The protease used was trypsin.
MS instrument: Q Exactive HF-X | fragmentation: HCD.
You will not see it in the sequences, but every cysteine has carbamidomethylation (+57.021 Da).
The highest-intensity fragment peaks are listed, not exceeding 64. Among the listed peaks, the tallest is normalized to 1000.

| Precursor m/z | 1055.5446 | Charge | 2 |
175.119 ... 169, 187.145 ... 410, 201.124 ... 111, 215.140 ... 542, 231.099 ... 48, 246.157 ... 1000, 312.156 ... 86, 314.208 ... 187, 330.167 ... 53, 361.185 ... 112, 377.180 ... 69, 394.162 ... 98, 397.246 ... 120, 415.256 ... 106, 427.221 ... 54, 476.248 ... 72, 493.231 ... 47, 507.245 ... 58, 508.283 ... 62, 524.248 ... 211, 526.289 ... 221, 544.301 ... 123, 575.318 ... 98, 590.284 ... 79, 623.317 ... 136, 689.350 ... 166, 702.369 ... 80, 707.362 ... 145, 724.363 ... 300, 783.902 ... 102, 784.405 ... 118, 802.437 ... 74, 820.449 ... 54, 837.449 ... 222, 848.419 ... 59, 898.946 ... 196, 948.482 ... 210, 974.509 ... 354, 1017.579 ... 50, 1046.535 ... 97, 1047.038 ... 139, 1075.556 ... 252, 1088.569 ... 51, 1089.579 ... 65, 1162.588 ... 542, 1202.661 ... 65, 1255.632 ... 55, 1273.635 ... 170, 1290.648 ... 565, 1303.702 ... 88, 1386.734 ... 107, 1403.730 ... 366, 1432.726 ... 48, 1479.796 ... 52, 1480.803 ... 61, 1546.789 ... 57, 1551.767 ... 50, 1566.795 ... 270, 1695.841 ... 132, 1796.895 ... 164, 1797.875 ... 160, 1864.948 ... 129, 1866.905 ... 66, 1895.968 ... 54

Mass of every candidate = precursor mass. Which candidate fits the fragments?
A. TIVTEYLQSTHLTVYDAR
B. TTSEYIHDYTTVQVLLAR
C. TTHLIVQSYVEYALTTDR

Answer: A
Matched ions (b and y): 30 for A, 3 for B and 1 for C.

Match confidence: confident, 99%
Interpreted peaks:
175.12 y1
246.16 y2
361.19 y3
524.25 y4
623.32 y5
724.36 y6
837.45 y7
974.51 y8
1075.56 y9
1162.59 y10
1290.65 y11
1403.73 y12
702.37 y12 2+
1566.80 y13
783.90 y13 2+
1695.84 y14
848.42 y14 2+
1796.90 y15
898.95 y15 2+
1895.97 y16
948.48 y16 2+
215.14 b2
314.21 b3
415.26 b4
544.30 b5
707.36 b6
820.45 b7
1273.64 b11
1386.73 b12
1864.95 b16
397.25 b4-H2O
526.29 b5-H2O
689.35 b6-H2O
802.44 b7-H2O
1255.63 b11-H2O
187.15 a2
1046.54 precursor-H2O 2+
1047.04 precursor-NH3 2+
201.12 internal-VT
231.10 internal-TE
312.16 internal-VTE-H2O
330.17 internal-VTE
394.16 internal-TEY
493.23 internal-VTEY
507.25 internal-TEYL
784.41 y13 2+ iso1